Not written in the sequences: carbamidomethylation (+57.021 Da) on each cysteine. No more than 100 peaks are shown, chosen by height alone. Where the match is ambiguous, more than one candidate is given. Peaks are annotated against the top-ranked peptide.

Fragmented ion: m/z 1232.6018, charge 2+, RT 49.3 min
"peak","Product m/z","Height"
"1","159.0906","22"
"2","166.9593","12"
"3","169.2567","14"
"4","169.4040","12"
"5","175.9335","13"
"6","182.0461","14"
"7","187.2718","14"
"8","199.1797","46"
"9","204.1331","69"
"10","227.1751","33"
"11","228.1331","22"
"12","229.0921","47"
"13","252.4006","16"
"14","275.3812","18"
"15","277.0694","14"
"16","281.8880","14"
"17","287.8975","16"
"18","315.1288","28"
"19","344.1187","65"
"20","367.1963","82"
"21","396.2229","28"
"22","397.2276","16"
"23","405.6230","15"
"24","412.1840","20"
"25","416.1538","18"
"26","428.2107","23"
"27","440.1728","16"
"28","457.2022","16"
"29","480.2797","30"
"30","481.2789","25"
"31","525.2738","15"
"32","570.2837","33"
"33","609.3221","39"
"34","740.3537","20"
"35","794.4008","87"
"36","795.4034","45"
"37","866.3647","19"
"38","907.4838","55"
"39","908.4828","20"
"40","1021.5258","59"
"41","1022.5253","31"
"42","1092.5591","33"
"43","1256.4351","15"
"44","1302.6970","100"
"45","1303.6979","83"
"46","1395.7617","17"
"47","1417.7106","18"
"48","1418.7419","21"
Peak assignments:
mz,ion
204.1331,y2 +GK
367.1963,y3 +Y
480.2797,y4 +L
609.3221,y5 +E
794.4008,y7 +GQ
907.4838,y8 +L
1021.5258,y9 +N
1092.5591,y10 +A
1302.6970,y12 +PL
227.1751,b2 +IL
570.2837,b5 +NND
199.1797,a2
228.1331,int LN
229.0921,int NN
315.1288,int GQE
344.1187,int NND
396.2229,int PLAN
416.1538,int NDW
428.2107,int LGQE
457.2022,int LNND
159.0906,Imm-W
397.2276,int PLAN M+1
795.4034,y7 M+1
908.4828,y8 M+1
1022.5253,y9 M+1
1303.6979,y12 M+1
Assignment: ILNNDWGSFDPLANLGQELYGK, probability 0.99
Calculated monoisotopic mass: 2463.2070 Da; Mass error: -7.3 ppm; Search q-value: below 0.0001; Protein: Glyoxylate/hydroxypyruvate reductase B (Fjoh_1909, A5FIN4); Measured neutral mass: 2463.189 Da; Residues the ladder does not order: N3-D5, W6-D10, P11-L12, G16-Q17, G21-K22

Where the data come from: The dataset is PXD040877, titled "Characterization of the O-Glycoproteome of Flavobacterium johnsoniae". The sample was obtained from Flavobacterium johnsoniae UW101. The sample: strain: UW101; material: soluble fraction; extract: SDS-PAGE gel bands, trypsin digest. The protease used was trypsin. Spectra from Orbitrap Fusion Lumos.